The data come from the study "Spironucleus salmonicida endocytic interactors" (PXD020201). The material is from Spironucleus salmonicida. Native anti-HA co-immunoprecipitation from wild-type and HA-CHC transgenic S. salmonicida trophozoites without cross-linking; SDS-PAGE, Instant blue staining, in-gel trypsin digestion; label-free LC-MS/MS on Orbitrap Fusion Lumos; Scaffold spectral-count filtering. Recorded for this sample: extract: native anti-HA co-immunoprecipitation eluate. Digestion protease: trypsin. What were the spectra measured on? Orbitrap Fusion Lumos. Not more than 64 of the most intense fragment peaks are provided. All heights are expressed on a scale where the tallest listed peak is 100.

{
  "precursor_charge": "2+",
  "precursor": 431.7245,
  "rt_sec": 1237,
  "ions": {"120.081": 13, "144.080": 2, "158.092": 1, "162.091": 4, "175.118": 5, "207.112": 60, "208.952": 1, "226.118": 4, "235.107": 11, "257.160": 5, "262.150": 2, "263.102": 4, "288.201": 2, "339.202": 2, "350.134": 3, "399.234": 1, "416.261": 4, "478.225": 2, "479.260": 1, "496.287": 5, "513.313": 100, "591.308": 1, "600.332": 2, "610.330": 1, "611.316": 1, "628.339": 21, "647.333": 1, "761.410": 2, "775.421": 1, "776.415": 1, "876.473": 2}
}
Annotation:
immonium F 120.081
y_1-NH3 158.092
y_1 175.118
a_2 207.112
internal-PQ 226.118
b_2 235.107
y_4^2+ 257.160
internal-FD 263.102
y_2 288.201
internal-PQI 339.202
b_3 350.134
y_3-NH3 399.234
y_3 416.261
y_4-NH3 496.287
y_4 513.313
y_5-H2O 610.330
y_5-NH3 611.316
y_5 628.339
Candidates, best first:
- SFDPQIR, 99%
Error: -0.0 ppm
Explained intensity: 91%
Backbone bonds with an ion: 5 of 6
Protein: 26S proteasome regulatory subunit (SS50377_13768, V6LZD4)
Protein positions: 625-631
Taxon: Spironucleus salmonicida
Neutral mass: 861.434 Da